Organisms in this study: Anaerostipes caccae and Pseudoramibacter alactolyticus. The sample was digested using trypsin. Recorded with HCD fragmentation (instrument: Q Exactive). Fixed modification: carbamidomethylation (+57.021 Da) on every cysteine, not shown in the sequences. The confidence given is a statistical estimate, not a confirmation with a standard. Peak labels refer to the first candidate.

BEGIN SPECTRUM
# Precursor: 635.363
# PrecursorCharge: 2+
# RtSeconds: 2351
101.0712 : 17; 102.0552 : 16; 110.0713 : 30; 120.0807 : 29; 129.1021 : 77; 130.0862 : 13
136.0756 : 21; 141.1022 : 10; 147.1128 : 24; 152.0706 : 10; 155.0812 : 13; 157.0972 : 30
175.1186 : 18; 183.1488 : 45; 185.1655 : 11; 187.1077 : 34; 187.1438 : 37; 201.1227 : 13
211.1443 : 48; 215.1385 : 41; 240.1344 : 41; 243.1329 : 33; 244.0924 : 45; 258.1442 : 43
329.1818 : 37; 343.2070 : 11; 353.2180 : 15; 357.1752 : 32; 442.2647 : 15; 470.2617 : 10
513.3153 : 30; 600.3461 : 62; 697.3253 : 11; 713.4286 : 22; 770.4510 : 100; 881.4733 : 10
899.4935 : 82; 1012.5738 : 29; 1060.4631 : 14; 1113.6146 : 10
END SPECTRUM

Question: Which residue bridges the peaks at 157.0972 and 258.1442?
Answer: Taking the difference yields 101.0470, in agreement with threonine (T), residue mass 101.0477.

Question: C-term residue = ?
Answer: A = alanine.

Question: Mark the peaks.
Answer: 102.0552 [E immonium], 129.1021 [a2], 157.0972 [b2], 187.1077 [y2], 187.1438 [internal-TL-CO], 201.1227 [internal-VT], 215.1385 [internal-TL], 240.1344 [b3-H2O], 243.1329 [internal-LE], 258.1442 [b3], 343.2070 [y3], 353.2180 [b4-H2O], 513.3153 [y5], 600.3461 [y6], 713.4286 [y7], 770.4510 [y8], 899.4935 [y9], 1012.5738 [y10], 1113.6146 [y11]

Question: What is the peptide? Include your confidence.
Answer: GVTLEGISGLRPA - high

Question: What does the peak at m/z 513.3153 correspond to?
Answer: For m/z 513.3153, the assignment is y5: the last 5 residues (GLRPA), charge 1+.

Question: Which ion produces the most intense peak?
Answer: Peak m/z 770.4510 -> y8: the last 8 residues (GISGLRPA), charge 1+.

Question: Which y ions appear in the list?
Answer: y2, y3, y5, y6, y7, y8, y9, y10 and y11.

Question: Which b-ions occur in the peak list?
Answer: b2 and b3.